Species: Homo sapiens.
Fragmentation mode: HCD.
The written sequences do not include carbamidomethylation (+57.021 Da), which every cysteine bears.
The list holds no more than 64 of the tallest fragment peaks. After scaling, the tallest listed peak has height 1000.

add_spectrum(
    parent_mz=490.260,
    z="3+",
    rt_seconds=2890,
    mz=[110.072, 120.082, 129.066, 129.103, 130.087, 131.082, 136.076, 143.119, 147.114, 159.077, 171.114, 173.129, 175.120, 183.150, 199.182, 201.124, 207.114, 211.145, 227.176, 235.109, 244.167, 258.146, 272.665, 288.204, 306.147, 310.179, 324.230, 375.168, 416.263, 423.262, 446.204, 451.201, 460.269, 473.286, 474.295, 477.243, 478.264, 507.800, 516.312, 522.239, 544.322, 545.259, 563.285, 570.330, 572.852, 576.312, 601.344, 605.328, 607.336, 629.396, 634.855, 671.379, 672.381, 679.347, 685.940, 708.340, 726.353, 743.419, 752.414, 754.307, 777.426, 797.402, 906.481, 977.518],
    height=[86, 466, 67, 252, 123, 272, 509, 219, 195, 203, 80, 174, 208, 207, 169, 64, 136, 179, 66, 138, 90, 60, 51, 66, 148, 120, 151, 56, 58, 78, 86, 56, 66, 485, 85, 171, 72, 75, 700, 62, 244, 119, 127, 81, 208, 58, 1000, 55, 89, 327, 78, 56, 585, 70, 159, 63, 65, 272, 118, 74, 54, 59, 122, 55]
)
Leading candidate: SAVSFAYAAGAGQLR
How sure: almost certain, 99%
Elemental formula: C65H101N19O20
Theoretical neutral mass: 1467.7470 Da
Matched intensity: 53%
Neutral mass: 1467.758 Da
Matched peaks: 120.08 [imm(F)], 129.07 [int AG], 131.08 [a2], 136.08 [imm(Y)], 143.12 [int AV-CO], 159.08 [b2], 171.11 [int AV], 175.12 [y1], 207.11 [int SF-CO], 235.11 [int SF], 258.15 [b3], 272.67 [y5++], 288.20 [y2], 306.15 [int SFA], 416.26 [y3], 473.29 [y4], 544.32 [y5], 563.29 [b6], 601.34 [y6], 672.38 [y7], 708.34 [b7-H2O], 726.35 [b7], 743.42 [y8], 906.48 [y9], 977.52 [y10]